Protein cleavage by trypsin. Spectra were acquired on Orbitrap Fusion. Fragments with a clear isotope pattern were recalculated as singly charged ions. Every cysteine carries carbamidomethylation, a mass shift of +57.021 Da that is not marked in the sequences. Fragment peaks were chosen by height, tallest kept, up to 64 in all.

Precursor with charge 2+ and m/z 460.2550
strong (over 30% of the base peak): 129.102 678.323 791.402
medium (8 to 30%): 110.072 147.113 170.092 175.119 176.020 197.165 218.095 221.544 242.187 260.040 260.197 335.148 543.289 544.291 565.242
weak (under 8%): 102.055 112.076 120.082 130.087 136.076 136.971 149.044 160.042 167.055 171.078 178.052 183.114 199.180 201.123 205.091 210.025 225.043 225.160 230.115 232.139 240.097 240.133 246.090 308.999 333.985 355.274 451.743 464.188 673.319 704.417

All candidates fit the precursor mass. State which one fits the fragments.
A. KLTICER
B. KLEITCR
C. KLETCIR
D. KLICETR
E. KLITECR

E. The matched b and y ions number 5 for A, 5 for B, 4 for C, 6 for D and 8 for E.

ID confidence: 99%
Peak labels: 102.055 (E immonium), 175.119 (y1+), 225.160 (b2-NH3+), 242.187 (b2+), 335.148 (y2+), 355.274 (b3+), 451.743 (precursor-NH3++), 464.188 (y3+), 565.242 (y4+), 678.323 (y5+), 791.402 (y6+)